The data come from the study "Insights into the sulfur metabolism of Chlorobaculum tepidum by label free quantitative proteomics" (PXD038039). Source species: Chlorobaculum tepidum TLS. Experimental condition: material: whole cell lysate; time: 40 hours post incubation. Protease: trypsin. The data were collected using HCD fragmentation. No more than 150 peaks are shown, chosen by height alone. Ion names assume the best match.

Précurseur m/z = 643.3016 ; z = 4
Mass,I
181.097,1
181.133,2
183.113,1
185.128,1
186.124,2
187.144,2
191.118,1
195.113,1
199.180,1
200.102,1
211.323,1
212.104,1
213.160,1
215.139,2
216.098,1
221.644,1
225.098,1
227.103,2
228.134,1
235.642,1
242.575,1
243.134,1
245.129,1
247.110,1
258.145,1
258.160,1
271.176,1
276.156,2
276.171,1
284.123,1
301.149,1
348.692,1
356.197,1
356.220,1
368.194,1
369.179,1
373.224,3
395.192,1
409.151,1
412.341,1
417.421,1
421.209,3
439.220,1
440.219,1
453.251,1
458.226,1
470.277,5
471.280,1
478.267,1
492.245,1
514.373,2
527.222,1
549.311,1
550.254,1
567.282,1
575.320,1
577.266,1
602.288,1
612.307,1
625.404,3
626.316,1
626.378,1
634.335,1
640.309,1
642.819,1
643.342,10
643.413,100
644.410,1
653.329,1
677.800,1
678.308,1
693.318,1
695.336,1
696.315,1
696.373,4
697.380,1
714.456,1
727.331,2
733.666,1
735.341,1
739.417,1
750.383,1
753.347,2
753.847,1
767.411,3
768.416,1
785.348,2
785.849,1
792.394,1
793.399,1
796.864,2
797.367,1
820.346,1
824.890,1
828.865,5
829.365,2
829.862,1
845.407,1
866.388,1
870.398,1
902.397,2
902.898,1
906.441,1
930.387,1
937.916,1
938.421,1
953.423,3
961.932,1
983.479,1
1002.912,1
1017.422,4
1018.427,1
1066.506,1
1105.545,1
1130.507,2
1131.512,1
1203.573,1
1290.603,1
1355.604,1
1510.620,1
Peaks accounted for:
* 276.16 = y2
* 439.22 = y3
* 567.28 = y4
* 696.32 = y5
* 930.39 = y7
* 1017.42 = y8
* 1130.51 = y9
* 677.80 = y11^2
* 785.35 = y13^2
* 828.87 = y14^2
* 902.40 = y15^2
* 937.92 = y16^2
* 276.17 = b2
* 373.22 = b3
* 470.28 = b4
* 235.64 = b4^2
* 696.37 = b6
* 348.69 = b6^2
* 767.41 = b7
* 258.15 = y2-H2O
* 421.21 = y3-H2O
* 550.25 = y4-NH3
* 866.39 = y7-CH4SO
* 953.42 = y8-CH4SO
* 1066.51 = y9-CH4SO
* 1203.57 = y10-CH4SO
* 1290.60 = y11-CH4SO
* 753.35 = y13-CH4SO^2
* 796.86 = y14-CH4SO^2
* 820.35 = y14-NH3^2
* 870.40 = y15-CH4SO^2
* 258.16 = b2-H2O
* 356.20 = b3-NH3
* 453.25 = b4-NH3
* 750.38 = b7-NH3
* 739.42 = a7
* 195.11 = PP internal
* 216.10 = SQ internal
* 225.10 = SH internal
* 227.10 = PE internal
* 245.13 = FP internal
* 395.19 = PPEA internal
* 492.25 = PPPEA internal
* 471.28 = b4 M+1
* 678.31 = y11^2 M+1
* 697.38 = b6 M+1
* 753.85 = y13-CH4SO^2 M+1
* 768.42 = b7 M+1
* 785.85 = y13^2 M+1
* 797.37 = y14-CH4SO^2 M+1
* 829.37 = y14^2 M+1
* 829.86 = y14^2 M+2
* 902.90 = y15^2 M+1
* 938.42 = y16^2 M+1
* 1018.43 = y8 M+1
* 1131.51 = y9 M+1
Match: KFPPPEAFSSQSHISSM(+15.99)EQYEK [99%]
Calculated monoisotopic mass: 2569.1795 Da | Matched intensity: 32% | Backbone bonds with an ion: 15 of 21 | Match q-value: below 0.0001 | Observed mass: 2569.177 Da | Residues whose order the peaks leave open: K1-F2, P5-E6, S10-Q11, S12-H13, S16-M17, E21-K22